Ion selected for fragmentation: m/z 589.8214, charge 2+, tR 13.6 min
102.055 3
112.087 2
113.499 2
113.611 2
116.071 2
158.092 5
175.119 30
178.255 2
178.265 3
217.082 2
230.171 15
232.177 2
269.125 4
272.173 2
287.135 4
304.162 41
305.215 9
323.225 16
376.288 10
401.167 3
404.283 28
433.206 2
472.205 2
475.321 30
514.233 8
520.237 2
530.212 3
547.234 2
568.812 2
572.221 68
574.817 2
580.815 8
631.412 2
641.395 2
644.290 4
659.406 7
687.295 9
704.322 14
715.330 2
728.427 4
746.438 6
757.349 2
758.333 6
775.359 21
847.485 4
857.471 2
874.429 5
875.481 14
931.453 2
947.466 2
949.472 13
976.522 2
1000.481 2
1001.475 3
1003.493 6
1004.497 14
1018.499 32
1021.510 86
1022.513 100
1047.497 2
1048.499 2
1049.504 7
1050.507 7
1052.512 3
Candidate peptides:
1. [TMTpro]-VAPSSEER, almost certain, 99%
Calculated monoisotopic mass: 1177.6264 Da; Precursor mass error: +1.6 ppm; Explained intensity: 39%; Bond coverage: 6 of 7; Stretches of unproven order: P3-S4
Fragment annotation: Imm-E 102.055, Imm-R-17 112.087, y(1)-17 158.092, y(1) 175.119, y(2)-17 287.135, y(2) 304.162, intact tag 305.215, a(1) 376.288, PSSE internal 401.167, b(1) 404.283, y(3) 433.206, b(2) 475.321, y(4) 520.237, PSSEE internal 530.212, parent-18^2 580.815, a(4) 631.412, b(4)-18 641.395, b(4) 659.406, y(6)-17 687.295, y(6) 704.322, b(5)-18 728.427, b(5) 746.438, y(7)-18 757.349, y(7)-17 758.333, y(7) 775.359, a(6) 847.485, b(6)-18 857.471, b(6) 875.481

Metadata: Species of origin: Mus musculus. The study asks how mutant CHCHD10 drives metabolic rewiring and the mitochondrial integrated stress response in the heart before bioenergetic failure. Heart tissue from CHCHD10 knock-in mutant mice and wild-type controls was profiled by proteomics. Conditions of this sample: material: heart. Digestion enzyme: trypsin. Setup: Orbitrap Fusion Lumos, HCD.